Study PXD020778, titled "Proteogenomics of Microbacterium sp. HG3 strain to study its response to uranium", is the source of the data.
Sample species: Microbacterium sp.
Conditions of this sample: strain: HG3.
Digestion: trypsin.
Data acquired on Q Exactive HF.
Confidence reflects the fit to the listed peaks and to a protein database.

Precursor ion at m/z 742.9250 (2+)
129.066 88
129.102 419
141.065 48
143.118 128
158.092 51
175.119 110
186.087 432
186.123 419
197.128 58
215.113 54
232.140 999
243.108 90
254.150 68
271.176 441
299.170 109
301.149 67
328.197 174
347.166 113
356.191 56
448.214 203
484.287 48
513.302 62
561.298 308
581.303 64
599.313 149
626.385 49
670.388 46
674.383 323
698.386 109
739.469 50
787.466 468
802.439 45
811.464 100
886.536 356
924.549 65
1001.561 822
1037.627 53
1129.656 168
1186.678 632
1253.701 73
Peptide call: GAGLGKDVLLLTDGR
How sure: 99%
Modifications: none
Formula: C64H113N19O21
Calculated mass: 1483.8358 Da
Mass error: -0.3 ppm
Explained intensity: 87%
Bonds covered: 13 of 14
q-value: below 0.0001
Stretches of unproven order: G1-A2
Assignments: 232.140 is y2 | 1001.561 is y9 | 1186.678 is y11 | 787.466 is y7 | 271.176 is a4 | 186.087 is b3 | 186.123 is int. GK | 886.536 is y8 | 674.383 is y6 | 561.298 is y5 | 448.214 is y4 | 328.197 is a5 | 1129.656 is y10 | 599.313 is b7 | 347.166 is y3 | 175.119 is y1 | 299.170 is b4 | 698.386 is b8 | 811.464 is b9 | 129.066 is b2 | 1253.701 is b13 | 301.149 is int. GKD | 924.549 is b10 | 581.303 is b7-18 | 356.191 is b5 | 215.113 is y2-17 | 1037.627 is b11 | 158.092 is a3 | 484.287 is b6 | 670.388 is y13-17^2+